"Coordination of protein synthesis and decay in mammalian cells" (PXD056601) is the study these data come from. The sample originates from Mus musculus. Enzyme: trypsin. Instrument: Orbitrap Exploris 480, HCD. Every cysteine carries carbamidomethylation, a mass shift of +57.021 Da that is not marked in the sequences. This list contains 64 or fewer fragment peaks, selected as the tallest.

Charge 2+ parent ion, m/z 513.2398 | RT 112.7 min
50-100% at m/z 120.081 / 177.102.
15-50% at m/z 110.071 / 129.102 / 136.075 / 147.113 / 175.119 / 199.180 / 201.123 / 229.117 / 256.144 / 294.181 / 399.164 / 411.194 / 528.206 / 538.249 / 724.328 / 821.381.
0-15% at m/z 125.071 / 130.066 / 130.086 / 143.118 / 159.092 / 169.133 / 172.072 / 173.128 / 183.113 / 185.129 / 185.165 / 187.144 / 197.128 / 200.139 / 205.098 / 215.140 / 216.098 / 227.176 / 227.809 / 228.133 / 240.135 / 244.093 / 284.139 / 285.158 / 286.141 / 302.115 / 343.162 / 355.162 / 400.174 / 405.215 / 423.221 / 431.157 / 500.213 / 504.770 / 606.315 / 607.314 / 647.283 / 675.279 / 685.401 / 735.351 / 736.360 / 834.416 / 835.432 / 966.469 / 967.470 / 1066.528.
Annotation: 147.113 -> y1, 294.181 -> y2, 423.221 -> y3, 538.249 -> y4, 724.328 -> y5, 821.381 -> y6, 411.194 -> y6^2+, 205.098 -> b2, 129.102 -> y1-H2O, 130.086 -> y1-NH3, 405.215 -> y3-H2O, 284.139 -> b3-H2O, 177.102 -> a2, 302.115 -> internal-WD, 399.164 -> internal-PWD, 431.157 -> internal-WDE, 528.206 -> internal-PWDE, 675.279 -> internal-PWDEF, 120.081 -> Imm-F, 159.092 -> Imm-W
Rank 1: GFPWDEFK
Estimated confidence: 99%
Other possibilities: n/a
Modified residues: none
Molecular formula: C51H64N10O13
Intensity explained: 56%
Bond coverage: 6 of 7
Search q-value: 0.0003
Source protein: FAS-associated factor 1 (Faf1, P54731)
Location: 606-613
Protein's organism: Mus musculus
Neutral mass: 1024.465 Da